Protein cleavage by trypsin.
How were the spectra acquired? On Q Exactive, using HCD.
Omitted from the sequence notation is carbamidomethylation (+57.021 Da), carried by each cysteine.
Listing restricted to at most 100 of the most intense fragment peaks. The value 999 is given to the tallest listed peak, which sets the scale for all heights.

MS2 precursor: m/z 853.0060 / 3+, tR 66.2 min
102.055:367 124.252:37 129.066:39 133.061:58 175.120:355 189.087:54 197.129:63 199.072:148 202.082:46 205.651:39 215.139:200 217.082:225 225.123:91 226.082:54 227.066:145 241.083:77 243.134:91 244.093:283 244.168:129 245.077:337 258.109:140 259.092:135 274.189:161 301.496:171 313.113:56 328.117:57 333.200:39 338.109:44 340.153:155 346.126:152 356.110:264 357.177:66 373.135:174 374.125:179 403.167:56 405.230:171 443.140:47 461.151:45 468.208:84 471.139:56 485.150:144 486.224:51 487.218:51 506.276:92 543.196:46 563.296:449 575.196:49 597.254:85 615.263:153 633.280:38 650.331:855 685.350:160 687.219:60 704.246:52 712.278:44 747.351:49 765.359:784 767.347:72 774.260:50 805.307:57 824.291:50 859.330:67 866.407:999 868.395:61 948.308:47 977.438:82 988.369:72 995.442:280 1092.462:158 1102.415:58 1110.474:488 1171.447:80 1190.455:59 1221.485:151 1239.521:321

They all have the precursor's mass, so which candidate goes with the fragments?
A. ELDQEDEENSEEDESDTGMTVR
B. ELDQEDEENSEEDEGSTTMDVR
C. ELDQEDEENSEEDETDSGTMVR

ELDQEDEENSEEDETDSGTMVR, listed as C. Matching the b and y ions to the spectrum gives 14 for A, 12 for B and 17 for C.

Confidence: very strong
Peak assignments: 102.055 -> a1, 175.120 -> y1, 189.087 -> SE-CO internal, 199.072 -> SE-H2O internal, 202.082 -> NS internal, 215.139 -> a2, 217.082 -> SE internal, 225.123 -> b2-H2O, 227.066 -> ED-H2O internal, 241.083 -> EE-H2O internal, 243.134 -> b2, 244.093 -> DQ internal, 245.077 -> ED internal, 258.109 -> QE internal, 259.092 -> EE internal, 274.189 -> y2, 328.117 -> SEE-H2O internal, 340.153 -> b3-H2O, 346.126 -> SEE internal, 357.177 -> LDQ internal, 373.135 -> DQE internal, 405.230 -> y3, 461.151 -> SEED internal, 468.208 -> b4-H2O, 486.224 -> b4, 506.276 -> y4, 563.296 -> y5, 597.254 -> b5-H2O, 615.263 -> b5, 650.331 -> y6, 712.278 -> b6-H2O, 747.351 -> y7-H2O, 765.359 -> y7, 859.330 -> b7, 866.407 -> y8, 977.438 -> y9-H2O, 988.369 -> b8, 995.442 -> y9, 1092.462 -> y10-H2O, 1102.415 -> b9, 1110.474 -> y10, 1171.447 -> b10-H2O, 1239.521 -> y11